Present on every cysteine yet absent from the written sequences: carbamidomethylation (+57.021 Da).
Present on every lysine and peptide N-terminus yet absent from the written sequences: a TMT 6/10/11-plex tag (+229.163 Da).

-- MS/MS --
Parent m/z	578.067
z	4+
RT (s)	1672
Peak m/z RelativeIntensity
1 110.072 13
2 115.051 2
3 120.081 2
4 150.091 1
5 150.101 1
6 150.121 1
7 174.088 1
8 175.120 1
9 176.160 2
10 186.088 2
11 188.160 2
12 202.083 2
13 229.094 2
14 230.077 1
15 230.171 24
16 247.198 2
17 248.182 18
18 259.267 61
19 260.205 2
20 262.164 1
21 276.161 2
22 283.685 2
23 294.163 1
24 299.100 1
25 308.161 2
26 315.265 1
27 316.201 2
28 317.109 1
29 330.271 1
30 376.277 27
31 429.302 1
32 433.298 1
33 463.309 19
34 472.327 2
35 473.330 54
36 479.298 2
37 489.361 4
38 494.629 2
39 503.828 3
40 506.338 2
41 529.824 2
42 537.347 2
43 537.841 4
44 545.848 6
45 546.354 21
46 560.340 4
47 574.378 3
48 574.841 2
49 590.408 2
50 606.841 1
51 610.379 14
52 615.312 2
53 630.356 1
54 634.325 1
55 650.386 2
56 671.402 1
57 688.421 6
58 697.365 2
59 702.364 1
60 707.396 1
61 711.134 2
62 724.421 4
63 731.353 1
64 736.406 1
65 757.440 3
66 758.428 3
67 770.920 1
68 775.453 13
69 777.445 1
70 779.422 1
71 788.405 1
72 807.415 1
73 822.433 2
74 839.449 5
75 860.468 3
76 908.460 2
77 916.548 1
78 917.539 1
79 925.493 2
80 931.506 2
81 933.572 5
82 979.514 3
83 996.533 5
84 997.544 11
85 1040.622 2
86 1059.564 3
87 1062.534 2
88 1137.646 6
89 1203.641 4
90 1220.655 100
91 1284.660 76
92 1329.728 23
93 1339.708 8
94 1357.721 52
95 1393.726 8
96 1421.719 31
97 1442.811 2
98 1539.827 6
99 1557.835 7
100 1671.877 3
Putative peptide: M(+15.99)THVLRGEDHISNTPK 99%
Modifications: oxidation on M1; Elemental formula: C93[13C]8H167N27[15N]2O30S; Calculated monoisotopic mass: 2308.2363 Da; Matched intensity: 57%; Cleavages seen: 8 of 15; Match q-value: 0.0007; Organism: Bacillus subtilis; Measured neutral mass: 2308.239 Da; Order taken from the database: M1-H3, V4-D9
Annotated peaks: 1220.655 [b9-64], 1284.660 [b9], 473.330 [y2], 1357.721 [b10-64], 1421.719 [b10], 376.277 [y1], 230.171 [tag ion], 110.072 [H immonium], 775.453 [y5], 1393.726 [a10], 1557.835 [b12-64], 688.421 [y4], 1671.877 [b13-64], 574.378 [y3], 758.428 [y5-17], 757.440 [y5-18], 650.386 [b4-64], 308.161 [b3(2+)], 615.312 [b3], 634.325 [b9-17(2+)], 702.364 [b10-18(2+)]

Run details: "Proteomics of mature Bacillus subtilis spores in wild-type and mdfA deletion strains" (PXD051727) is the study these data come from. The biological source of the sample is Bacillus subtilis PY79. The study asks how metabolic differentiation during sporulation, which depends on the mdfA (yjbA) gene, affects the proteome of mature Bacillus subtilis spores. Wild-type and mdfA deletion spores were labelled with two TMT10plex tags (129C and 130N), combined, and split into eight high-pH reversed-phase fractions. Digestion enzyme: trypsin. Spectra were acquired on Orbitrap Fusion.